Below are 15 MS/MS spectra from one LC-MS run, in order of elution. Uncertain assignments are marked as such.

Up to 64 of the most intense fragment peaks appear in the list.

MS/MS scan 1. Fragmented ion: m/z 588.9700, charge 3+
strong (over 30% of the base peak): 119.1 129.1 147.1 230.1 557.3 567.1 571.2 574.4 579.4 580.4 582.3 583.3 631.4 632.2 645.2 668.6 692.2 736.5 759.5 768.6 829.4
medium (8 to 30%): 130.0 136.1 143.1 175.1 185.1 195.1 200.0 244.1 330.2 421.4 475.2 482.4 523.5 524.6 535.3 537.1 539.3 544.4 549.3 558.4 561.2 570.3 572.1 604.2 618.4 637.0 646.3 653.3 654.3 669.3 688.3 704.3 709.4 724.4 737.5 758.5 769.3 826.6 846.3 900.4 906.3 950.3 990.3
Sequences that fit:
* TQAQTM[Oxidation]STAALAVD[Carbamidomethyl]RK: 0.75
Peak annotations: 768.6 y14++, 129.1 y1-H2O, 230.1 b2, 645.2 y5, 668.6 y12++, 574.4 y4, 147.1 y1, 829.4 y7, 900.4 y8, 475.2 y3, 618.4 y11++, 758.5 y6, 561.2 b11++, 637.0 b13-H2O++, 646.3 y5 M+1

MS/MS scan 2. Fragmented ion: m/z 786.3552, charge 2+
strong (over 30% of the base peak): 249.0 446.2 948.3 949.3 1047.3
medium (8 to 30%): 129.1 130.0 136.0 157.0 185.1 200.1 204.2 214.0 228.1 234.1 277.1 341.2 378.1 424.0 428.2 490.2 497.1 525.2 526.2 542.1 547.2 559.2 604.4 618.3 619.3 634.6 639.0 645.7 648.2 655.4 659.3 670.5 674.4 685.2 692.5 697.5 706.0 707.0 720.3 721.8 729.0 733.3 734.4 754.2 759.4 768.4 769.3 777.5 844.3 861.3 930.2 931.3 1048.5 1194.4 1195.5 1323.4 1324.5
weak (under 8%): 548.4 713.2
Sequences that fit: unassigned

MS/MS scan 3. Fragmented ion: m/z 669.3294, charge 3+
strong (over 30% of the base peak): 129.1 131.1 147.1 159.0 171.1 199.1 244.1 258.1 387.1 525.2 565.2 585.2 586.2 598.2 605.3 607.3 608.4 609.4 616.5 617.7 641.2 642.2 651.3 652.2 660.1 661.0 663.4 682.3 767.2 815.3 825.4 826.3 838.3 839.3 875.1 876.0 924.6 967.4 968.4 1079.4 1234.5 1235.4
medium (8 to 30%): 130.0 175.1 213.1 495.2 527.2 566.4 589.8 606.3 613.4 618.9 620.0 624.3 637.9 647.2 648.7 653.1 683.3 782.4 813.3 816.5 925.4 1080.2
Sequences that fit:
* SAVVDD[Carbamidomethyl]KPAVEADSTTTSR: 0.35
* SAVVD[Carbamidomethyl]DKPAVEADSTTTSR: 0.35
Peak annotations, assuming the first: 875.1 y16++, 1234.5 y12, 652.2 y6, 825.4 y15++, 767.2 y7, 258.1 b3, 967.4 y9, 838.3 y8, 1235.4 y12 M+1, 159.0 b2, 924.6 y17++, 131.1 a2, 682.3 y13++, 663.4 precursor-H2O+++, 585.2 b11++, 839.3 y8 M+1, 565.2 y5, 968.4 y9 M+1, 620.0 b12++, 813.3 b16-H2O++, 653.1 y6 M+1, 175.1 y1

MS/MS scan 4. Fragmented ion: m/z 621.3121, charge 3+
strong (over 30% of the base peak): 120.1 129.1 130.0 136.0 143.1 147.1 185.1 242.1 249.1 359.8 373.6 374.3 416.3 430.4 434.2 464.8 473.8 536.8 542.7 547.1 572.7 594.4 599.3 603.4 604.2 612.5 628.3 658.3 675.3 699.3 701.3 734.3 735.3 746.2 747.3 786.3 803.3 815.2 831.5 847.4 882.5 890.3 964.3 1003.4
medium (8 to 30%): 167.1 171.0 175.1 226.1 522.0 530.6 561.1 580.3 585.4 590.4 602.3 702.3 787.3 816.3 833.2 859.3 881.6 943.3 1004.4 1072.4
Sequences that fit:
* GGGH[Carbamidomethyl]GHGEISLQQISEAK: 0.15
* GGGHGH[Carbamidomethyl]GEISLQQISEAK: 0.15
* [Carbamidomethyl]-GGGHGHGEISLQQISEAK: 0.05
Peak annotations, assuming the first: 129.1 y1-H2O, 373.6 b8++, 473.8 b10++, 547.1 y5, 147.1 y1, 746.2 b8, 803.3 y7, 430.4 b9++, 675.3 y6, 658.3 b13++, 594.4 b12++, 434.2 y4, 1003.4 y9, 585.4 b12-H2O++, 602.3 y17+++, 530.6 b11++, 859.3 b9

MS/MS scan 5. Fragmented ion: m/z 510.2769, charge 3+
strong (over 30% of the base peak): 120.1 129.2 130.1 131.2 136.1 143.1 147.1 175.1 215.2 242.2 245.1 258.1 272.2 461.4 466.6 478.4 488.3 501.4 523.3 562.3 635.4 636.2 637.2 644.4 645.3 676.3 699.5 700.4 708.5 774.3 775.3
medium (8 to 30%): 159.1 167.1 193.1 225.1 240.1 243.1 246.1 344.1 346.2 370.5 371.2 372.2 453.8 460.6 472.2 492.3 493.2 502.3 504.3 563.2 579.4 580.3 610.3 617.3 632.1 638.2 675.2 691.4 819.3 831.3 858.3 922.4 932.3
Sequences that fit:
* IQEILSDH[Carbamidomethyl]FNKK: 0.55
* IQEILSD[Carbamidomethyl]HFNKK: 0.20
Peak annotations, assuming the first: 129.2 y1-H2O, 147.1 y1, 644.4 y10++, 523.3 y8++, 120.1 imm. F, 242.2 b2, 708.5 y11++, 579.4 b5-H2O, 504.3 precursor-H2O+++, 932.3 y7, 225.1 b2-NH3, 371.2 b3

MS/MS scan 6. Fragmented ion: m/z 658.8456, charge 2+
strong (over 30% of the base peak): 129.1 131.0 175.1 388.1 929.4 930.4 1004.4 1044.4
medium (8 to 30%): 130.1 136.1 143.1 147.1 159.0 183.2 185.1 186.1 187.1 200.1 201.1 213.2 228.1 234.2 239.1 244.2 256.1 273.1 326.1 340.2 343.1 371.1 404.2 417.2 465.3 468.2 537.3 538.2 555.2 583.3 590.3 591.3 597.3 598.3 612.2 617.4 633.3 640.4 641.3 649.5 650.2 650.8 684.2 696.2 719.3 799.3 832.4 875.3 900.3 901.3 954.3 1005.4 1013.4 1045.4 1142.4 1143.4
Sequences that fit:
* VRE[Carbamidomethyl]LESEIER: 0.70
Peak annotations: 175.1 y1, 1044.4 y8-NH3, 900.3 b7, 1142.4 b9, 1045.4 y8-NH3 M+1, 1143.4 b9 M+1, 633.3 y5, 555.2 b4, 875.3 y7, 538.2 b4-NH3, 228.1 a2, 417.2 y3, 684.2 b5, 1013.4 b8, 239.1 b2-NH3, 256.1 b2, 901.3 b7 M+1, 537.3 b4-H2O

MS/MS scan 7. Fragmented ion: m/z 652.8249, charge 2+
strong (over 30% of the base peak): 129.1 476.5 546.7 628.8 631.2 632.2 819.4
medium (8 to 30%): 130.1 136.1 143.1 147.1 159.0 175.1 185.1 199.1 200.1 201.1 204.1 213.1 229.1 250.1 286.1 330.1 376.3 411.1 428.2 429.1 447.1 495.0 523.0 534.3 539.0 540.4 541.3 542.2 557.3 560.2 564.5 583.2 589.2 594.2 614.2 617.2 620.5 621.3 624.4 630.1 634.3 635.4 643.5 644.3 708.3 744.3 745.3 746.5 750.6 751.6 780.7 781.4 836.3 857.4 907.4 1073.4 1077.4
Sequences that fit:
* ETSELIPSQDGK picked at isotope +1: 0.99
Modified residues: none
Peak annotations: 631.2 y6, 129.1 y1-H2O, 632.2 y6 M+1, 744.3 y7, 147.1 y1, 643.5 precursor-H2O++, 1073.4 y10, 745.3 y7 M+1, 534.3 y5, 614.2 y6-NH3, 560.2 b5, 204.1 y2, 857.4 y8 or b8, 447.1 b4 or y4, 213.1 b2-H2O

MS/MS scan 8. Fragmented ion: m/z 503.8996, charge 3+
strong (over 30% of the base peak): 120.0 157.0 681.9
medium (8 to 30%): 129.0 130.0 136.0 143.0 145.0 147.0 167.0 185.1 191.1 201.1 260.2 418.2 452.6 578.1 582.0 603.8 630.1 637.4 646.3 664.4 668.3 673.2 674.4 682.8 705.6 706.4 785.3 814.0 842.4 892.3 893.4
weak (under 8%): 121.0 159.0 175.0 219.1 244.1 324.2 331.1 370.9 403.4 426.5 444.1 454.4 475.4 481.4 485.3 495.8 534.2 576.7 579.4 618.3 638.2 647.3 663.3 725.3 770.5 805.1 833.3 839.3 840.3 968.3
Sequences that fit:
* FAEH[Carbamidomethyl]ENFC[Carbamidomethyl]SALK: 0.45
* FAEHE[Carbamidomethyl]NFC[Carbamidomethyl]SALK: 0.25
Peak annotations, assuming the first: 120.0 imm. F, 681.9 y11++, 147.0 y1, 578.1 y5, 582.0 y9++, 129.0 y1-H2O, 637.4 y10-H2O++, 191.1 a2, 646.3 y10++, 201.1 b2-H2O, 260.2 y2, 785.3 b6, 418.2 y4, 968.3 y8, 331.1 y3, 839.3 y7, 725.3 y6, 219.1 b2

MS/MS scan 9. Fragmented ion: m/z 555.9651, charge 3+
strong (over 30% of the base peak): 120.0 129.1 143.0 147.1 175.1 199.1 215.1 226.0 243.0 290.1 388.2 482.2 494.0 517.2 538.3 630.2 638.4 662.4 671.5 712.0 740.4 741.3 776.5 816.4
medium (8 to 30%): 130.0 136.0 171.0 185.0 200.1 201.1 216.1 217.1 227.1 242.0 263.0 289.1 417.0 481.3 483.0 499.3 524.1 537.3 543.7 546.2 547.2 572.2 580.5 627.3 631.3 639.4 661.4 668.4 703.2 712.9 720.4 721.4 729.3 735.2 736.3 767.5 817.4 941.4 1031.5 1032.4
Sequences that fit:
* LEFDESQSVLELKK picked at isotope +1: 0.99
Modified residues: none
Peak annotations: 215.1 a2, 129.1 y1-H2O, 120.0 imm. F, 712.0 y12++, 243.0 b2, 816.4 y7, 630.2 y5 or b11-H2O++, 776.5 y13++, 147.1 y1, 638.4 y11++, 517.2 y4, 388.2 y3, 703.2 b6-H2O, 1031.5 y9, 729.3 y6, 817.4 y7 M+1

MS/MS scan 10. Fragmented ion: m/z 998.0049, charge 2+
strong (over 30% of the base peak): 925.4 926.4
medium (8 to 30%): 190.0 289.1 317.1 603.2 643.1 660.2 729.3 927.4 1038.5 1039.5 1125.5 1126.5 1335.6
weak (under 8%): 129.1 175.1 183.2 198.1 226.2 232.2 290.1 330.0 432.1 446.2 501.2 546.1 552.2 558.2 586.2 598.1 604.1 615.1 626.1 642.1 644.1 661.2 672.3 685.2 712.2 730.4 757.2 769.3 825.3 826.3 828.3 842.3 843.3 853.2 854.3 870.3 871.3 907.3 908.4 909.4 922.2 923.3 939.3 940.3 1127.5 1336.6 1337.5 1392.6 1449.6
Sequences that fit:
* [Carbamidomethyl]-C[Carbamidomethyl]VDNGGPISIPVGPETLGR: 0.70
Peak annotations: 925.4 y9, 926.4 y9 M+1, 1125.5 y11, 289.1 a2, 729.3 y7, 1038.5 y10, 1126.5 y11 M+1, 660.2 b6, 643.1 b6-NH3, 317.1 b2, 603.2 b5, 1039.5 y10 M+1, 190.0 a1, 1335.6 y13, 432.1 b3, 730.4 y7 M+1, 1336.6 y13 M+1, 870.3 b8, 908.4 y9-NH3, 939.3 b9-H2O, 546.1 b4, 446.2 y4, 853.2 b8-NH3, 661.2 b6 M+1, 672.3 y6, 828.3 y8, 232.2 y2, 604.1 b5 M+1, 642.1 b6-H2O, 644.1 b6-NH3 M+1, 842.3 a8, 871.3 b8 M+1, 175.1 y1, 757.2 b7, 558.2 y5-NH3, 909.4 y9-NH3 M+1, 854.3 b8-NH3 M+1, 586.2 b5-NH3

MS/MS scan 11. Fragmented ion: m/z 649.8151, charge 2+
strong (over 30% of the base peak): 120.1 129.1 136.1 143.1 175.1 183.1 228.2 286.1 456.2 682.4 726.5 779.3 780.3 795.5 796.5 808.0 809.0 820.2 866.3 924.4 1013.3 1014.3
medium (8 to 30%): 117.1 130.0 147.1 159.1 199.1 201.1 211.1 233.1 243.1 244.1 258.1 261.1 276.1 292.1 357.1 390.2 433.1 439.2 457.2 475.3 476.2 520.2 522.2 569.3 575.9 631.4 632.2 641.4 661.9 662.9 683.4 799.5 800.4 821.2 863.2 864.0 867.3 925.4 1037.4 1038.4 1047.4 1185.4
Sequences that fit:
* LD[Carbamidomethyl]FSPC[Carbamidomethyl]SLFR: 0.45
* [Carbamidomethyl]-LDFSPC[Carbamidomethyl]SLFR: 0.40
Peak annotations, assuming the first: 1013.3 y8, 779.3 y6, 286.1 b2, 866.3 y7, 1014.3 y8 M+1, 120.1 imm. F, 682.4 y5, 175.1 y1, 780.3 y6 M+1, 867.3 y7 M+1, 1185.4 y9, 258.1 a2, 390.2 y6++, 522.2 y4, 683.4 y5 M+1, 433.1 b3, 520.2 b4

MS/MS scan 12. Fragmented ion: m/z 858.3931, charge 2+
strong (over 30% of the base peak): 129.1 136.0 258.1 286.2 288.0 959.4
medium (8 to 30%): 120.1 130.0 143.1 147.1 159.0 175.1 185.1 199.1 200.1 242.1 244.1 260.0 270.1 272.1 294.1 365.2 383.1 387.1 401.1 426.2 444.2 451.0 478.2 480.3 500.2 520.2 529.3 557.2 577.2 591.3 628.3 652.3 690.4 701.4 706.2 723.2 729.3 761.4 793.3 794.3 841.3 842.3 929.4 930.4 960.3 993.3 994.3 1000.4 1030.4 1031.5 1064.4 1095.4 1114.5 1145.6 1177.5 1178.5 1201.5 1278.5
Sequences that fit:
* [Carbamidomethyl]-DDYSNASLSDILAM[Oxidation]K: 0.50
* DD[Carbamidomethyl]YSNASLSDILAM[Oxidation]K: 0.15
* D[Carbamidomethyl]DYSNASLSDILAM[Oxidation]K: 0.10
Peak annotations, assuming the first: 129.1 y1-H2O, 288.0 b2, 136.0 imm. Y, 723.2 b6, 993.3 b9-NH3, 260.0 a2, 478.2 y4, 365.2 y3, 270.1 b2-H2O, 451.0 b3, 994.3 b9-NH3 M+1, 294.1 y2, 793.3 y7, 1178.5 y11, 147.1 y1, 706.2 b6-NH3, 591.3 y5, 1064.4 y10, 520.2 b4-H2O, 652.3 b5

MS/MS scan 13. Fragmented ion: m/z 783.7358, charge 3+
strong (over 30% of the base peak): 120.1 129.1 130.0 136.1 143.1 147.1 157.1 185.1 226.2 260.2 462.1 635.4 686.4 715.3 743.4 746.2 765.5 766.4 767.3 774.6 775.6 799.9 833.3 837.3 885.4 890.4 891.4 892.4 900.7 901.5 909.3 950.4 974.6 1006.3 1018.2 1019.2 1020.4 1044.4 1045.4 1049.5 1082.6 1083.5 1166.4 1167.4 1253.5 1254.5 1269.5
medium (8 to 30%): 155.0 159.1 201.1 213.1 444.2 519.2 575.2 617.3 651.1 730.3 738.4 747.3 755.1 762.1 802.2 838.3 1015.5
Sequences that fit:
* ALESFSDSELPKPSLGDLSDLK picked at isotope +1: 0.99
Modified residues: none
Peak annotations: 157.1 a2, 120.1 imm. F, 185.1 b2, 1018.2 y19++, 1082.6 y20++, 1044.4 y10, 462.1 y4, 147.1 y1, 837.3 b8, 974.6 y18++, 635.4 y12++ or b6, 260.2 y2, 1269.5 y12, 1045.4 y10 M+1, 799.9 y15++, 900.7 y17++, 201.1 b4++, 444.2 y4-H2O, 730.3 y7-NH3, 575.2 y5, 617.3 b6-H2O

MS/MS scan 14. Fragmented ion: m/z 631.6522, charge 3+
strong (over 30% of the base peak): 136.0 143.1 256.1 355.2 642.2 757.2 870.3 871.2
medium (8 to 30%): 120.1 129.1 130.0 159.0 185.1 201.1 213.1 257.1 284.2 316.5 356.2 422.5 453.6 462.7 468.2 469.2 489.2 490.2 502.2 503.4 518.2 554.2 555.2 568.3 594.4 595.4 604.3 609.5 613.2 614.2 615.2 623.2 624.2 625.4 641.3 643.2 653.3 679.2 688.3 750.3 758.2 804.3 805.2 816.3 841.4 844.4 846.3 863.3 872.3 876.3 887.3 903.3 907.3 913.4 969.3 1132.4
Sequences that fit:
* [Carbamidomethyl]-IIALSGPNTVIDFC[Carbamidomethyl]C[Carbamidomethyl]R: 0.70
Peak annotations: 870.3 y6, 757.2 y5, 256.1 a2, 871.2 y6 M+1, 143.1 a1, 642.2 y4, 355.2 b3, 284.2 b2, 758.2 y5 M+1, 120.1 imm. F, 641.3 y10++, 468.2 b4, 643.2 y4 M+1, 462.7 b9++, 969.3 y7, 805.2 y14++, 503.4 b10-H2O++

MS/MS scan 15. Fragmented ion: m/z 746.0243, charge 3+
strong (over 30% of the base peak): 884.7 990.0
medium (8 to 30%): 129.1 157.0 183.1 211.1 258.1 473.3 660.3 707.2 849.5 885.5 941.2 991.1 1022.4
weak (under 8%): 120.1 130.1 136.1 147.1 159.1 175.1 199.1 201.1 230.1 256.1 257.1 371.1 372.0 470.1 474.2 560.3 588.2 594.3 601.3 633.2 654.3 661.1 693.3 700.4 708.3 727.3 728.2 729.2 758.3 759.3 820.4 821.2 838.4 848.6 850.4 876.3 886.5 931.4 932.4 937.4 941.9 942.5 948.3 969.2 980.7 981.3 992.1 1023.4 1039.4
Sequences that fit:
* ASDAQAC[Carbamidomethyl]D[Carbamidomethyl]DIAIQLIDFQGK: 0.25
* ASDAQAC[Carbamidomethyl]DD[Carbamidomethyl]IAIQLIDFQGK: 0.05
Peak annotations, assuming the first: 473.3 b5, 707.2 y6, 120.1 imm. F, 820.4 y7, 948.3 y8, 159.1 b2, 594.3 y5, 1039.4 y18++, 474.2 b5 M+1, 708.3 y6 M+1

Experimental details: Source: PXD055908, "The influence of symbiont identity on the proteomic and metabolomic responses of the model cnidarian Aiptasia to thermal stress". Sample origin: Exaiptasia diaphana. Recorded for this sample: material: host tissue fraction (symbionts removed). Digestion was done with trypsin. Instrument: Orbitrap Fusion Lumos; fragmentation: HCD. Expect fragment mass errors of up to 0.5 m/z.